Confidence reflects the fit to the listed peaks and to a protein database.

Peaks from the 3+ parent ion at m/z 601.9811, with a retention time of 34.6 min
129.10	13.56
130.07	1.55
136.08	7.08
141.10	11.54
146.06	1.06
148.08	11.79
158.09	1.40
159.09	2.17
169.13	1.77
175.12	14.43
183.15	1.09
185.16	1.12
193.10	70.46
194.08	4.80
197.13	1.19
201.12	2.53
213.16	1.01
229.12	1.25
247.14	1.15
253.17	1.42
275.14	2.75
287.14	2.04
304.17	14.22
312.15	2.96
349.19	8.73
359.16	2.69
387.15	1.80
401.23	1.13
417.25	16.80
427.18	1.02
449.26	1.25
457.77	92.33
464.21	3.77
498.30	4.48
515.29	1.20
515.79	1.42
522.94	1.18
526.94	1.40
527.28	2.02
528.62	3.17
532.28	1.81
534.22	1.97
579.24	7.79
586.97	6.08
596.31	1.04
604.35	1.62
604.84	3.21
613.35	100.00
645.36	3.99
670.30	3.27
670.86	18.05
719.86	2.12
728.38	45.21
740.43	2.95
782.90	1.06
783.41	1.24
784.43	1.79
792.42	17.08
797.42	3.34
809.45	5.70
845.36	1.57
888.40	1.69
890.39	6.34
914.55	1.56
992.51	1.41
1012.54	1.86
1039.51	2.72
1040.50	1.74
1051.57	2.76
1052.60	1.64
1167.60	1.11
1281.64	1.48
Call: (+57.02)-YKDDPVDLRLDIER (confidence 0.80)
Precursor neutral mass: 1802.921 Da
Explained peaks: {"136.08": "imm. Y", "158.09": "y1-NH3", "169.13": "int. PV-CO", "175.12": "y1", "193.10": "a1", "197.13": "int. PV", "201.12": "int. DL-CO", "229.12": "int. DL", "287.14": "y2-NH3", "304.17": "y2", "312.15": "int. DPV", "349.19": "b2", "359.16": "int. KDD", "401.23": "y6²⁺", "417.25": "y3", "427.18": "int. DDPV", "449.26": "y7-NH3²⁺", "457.77": "y7²⁺", "464.21": "b3", "498.30": "int. DLRL", "515.29": "y8²⁺", "515.79": "y8²⁺ iso1", "528.62": "y13³⁺", "532.28": "y4", "579.24": "b4", "596.31": "prec-NH3³⁺", "604.35": "y10-H2O²⁺", "604.84": "y10-NH3²⁺", "613.35": "y10²⁺", "645.36": "y5", "670.86": "y11²⁺", "719.86": "y12-NH3²⁺", "728.38": "y12²⁺", "784.43": "y6-NH3", "792.42": "y13²⁺", "890.39": "b7", "1012.54": "y8-NH3"}

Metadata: The sample comes from Homo sapiens. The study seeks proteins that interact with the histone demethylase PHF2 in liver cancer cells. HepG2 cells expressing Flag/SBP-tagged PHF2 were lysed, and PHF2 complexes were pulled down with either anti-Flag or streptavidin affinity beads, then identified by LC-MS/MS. Sample details: strain: HepG2; material: cells; genotype: overexpression of Flag/SBP-tagged PHF2; extract: anti-Flag affinity pull-down; treatment: bait: Flag/SBP-PHF2. The digest was prepared with trypsin. These are HCD spectra acquired on Q Exactive.